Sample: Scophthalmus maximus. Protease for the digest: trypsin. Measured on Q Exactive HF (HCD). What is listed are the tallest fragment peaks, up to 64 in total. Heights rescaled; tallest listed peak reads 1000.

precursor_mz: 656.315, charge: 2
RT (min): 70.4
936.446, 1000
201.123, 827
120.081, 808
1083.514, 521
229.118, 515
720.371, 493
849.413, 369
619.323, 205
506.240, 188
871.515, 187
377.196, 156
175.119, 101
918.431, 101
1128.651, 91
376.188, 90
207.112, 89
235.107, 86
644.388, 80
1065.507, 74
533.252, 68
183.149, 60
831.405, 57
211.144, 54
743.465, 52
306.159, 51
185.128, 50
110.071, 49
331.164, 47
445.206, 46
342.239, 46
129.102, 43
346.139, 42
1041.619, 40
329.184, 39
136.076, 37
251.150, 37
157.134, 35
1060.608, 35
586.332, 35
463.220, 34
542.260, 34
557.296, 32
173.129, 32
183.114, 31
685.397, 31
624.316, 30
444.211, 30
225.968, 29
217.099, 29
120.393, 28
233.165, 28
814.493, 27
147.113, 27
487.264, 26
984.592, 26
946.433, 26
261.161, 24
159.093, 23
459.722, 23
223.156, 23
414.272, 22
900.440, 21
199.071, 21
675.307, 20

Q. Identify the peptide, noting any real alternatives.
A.
  DLFSETLEAMR	99%

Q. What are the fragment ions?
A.
120.08 → imm. F
175.12 → y1
201.12 → a2
207.11 → int(FS-CO)
217.10 → int(FS-H2O)
229.12 → b2
233.17 → int(LF-CO)
235.11 → int(FS)
261.16 → int(LF)
306.16 → y2
376.19 → b3
377.20 → y3
445.21 → b4-H2O
459.72 → y8-H2O²⁺
463.22 → b4
506.24 → y4
533.25 → y9-H2O²⁺
542.26 → y9²⁺
619.32 → y5
720.37 → y6
831.41 → y7-H2O
849.41 → y7
918.43 → y8-H2O
936.45 → y8
1065.51 → y9-H2O
1083.51 → y9
Probably co-isolated: LASGLGAVWILGR (2+, m/z 656.89): b2 185.13, b4 329.18, y5 644.39, y7 814.49, y8 871.52, y10 1041.62, y11 1128.65